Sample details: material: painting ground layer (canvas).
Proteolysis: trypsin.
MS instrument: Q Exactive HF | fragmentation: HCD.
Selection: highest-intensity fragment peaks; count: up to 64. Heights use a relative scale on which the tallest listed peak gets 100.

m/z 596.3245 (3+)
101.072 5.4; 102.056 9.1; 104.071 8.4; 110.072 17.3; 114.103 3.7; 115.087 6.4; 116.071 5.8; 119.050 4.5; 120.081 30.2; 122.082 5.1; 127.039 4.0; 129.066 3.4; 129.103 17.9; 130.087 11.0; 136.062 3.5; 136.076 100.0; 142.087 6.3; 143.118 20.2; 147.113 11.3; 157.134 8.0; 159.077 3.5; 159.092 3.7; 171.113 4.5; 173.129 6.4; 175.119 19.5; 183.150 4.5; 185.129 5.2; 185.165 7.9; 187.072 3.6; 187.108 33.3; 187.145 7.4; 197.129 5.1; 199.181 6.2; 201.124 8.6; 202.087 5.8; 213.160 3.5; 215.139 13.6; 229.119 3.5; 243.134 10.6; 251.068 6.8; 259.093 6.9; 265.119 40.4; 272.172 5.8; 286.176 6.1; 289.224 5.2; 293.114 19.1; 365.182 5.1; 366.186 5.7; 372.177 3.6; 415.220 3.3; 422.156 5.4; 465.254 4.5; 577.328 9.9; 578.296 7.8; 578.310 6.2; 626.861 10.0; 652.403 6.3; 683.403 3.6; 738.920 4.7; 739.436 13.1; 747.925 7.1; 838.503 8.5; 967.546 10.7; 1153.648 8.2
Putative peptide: YEEIVK[Carboxymethyl]EVSTYIKK
P(correct): 75%
Could also be: none in contention
Peak identities: 102.06: immonium E, 129.10: y1-H2O, 130.09: y1-NH3, 136.08: immonium Y, 147.11: y1, 185.17: internal IV-CO, 187.11: internal VS, 201.12: internal EV-CO, 213.16: internal IV, 215.14: internal EI-CO, 229.12: internal EV, 243.13: internal EI, 259.09: internal EE, 265.12: a2, 286.18: internal VK[Carboxymethyl], 293.11: b2, 372.18: internal EEI, 415.22: internal VK[Carboxymethyl]E, 422.16: b3, 577.33: y9^2+, 626.86: y10^2+, 652.40: y5, 683.40: y11^2+, 738.92: y12-H2O^2+, 739.44: y6, 747.93: y12^2+, 838.50: y7, 967.55: y8, 1153.65: y9